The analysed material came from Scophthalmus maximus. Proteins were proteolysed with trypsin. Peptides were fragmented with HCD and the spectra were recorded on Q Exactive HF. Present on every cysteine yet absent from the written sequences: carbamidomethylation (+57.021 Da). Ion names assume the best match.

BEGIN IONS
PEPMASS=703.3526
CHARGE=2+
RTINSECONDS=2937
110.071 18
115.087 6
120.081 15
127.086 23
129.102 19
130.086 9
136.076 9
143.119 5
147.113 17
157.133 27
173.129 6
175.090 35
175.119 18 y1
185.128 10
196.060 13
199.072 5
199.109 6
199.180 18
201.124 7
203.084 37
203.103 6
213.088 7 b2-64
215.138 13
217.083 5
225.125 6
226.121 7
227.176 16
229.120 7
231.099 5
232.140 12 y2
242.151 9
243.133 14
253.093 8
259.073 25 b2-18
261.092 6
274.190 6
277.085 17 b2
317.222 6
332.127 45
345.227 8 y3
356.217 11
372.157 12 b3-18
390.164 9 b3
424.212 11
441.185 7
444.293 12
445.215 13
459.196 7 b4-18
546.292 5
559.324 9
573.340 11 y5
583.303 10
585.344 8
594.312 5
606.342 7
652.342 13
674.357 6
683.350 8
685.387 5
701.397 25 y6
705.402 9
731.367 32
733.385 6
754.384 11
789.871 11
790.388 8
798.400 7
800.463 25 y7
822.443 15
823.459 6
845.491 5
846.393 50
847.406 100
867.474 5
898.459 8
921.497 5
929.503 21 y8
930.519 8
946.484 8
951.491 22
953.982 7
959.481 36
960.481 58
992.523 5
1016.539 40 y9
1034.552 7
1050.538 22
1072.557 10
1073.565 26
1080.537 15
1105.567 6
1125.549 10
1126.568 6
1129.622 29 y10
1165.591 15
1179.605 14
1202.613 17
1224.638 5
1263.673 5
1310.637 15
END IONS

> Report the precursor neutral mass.
Using (m/z − 1.00728) × 2, the mass is 1404.691 Da.

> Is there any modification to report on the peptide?
Yes, the peptide bears oxidation on M2.

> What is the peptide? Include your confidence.
EM(ox)LSEVQDLLGR
Match probability: 99%
Other contenders: none close
Likely also present: AMELLDGDDGVLR (2+, m/z 702.35): b2 203.08, b3 332.13, y4 444.29, b4 445.22, y5 559.32, y7 731.37, y8 846.39, y9 959.48